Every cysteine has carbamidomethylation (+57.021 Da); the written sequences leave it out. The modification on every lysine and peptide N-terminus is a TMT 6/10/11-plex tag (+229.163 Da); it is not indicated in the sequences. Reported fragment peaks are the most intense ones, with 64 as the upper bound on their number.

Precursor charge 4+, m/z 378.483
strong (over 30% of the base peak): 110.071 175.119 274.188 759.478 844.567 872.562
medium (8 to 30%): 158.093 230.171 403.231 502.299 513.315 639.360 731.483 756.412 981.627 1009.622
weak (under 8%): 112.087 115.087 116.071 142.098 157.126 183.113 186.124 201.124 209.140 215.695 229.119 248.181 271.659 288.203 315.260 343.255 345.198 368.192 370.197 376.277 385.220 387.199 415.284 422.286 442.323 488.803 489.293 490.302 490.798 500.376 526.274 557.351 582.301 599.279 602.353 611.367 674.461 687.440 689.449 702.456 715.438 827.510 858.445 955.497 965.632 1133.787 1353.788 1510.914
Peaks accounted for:
110.071 → immonium H
112.087 → immonium R-17
158.093 → y1-17
175.119 → y1
201.124 → internal VE-28
229.119 → internal VE
230.171 → intact tag
274.188 → y2
345.198 → b1
385.220 → y3-18
403.231 → y3
415.284 → internal KG
502.299 → y4
639.360 → y5
674.461 → a2
702.456 → b2
731.483 → a3
759.478 → b3
844.567 → a4
872.562 → b4
981.627 → a5
1009.622 → b5
1510.914 → parent
Putative peptide: DKGLHVEVR (0.99)
Calculated monoisotopic mass: 1509.9033 Da
Intensity explained: 78%
Bond coverage: 8 of 8
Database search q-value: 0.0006
Protein match: ATPase MORC2 (MORC2, Q9Y6X9)
Taxon: Homo sapiens

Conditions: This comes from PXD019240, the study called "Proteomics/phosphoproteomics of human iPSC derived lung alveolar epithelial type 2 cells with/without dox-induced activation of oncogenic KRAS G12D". Source species: Homo sapiens. The sample: strain: iPSC line with NKX2-1 GFP and SFTPC tdTomato reporters; material: iPSC-derived alveolar epithelial type 2 cells; genotype: doxycycline-inducible KRAS G12D in AAVS1; extract: whole proteome; tmt mix: doxycycline vs vehicle. Protease for the digest: trypsin. Which instrument? Q Exactive HF-X. Multiply charged fragments may be listed at their singly charged m/z, since the data were charge-deconvoluted.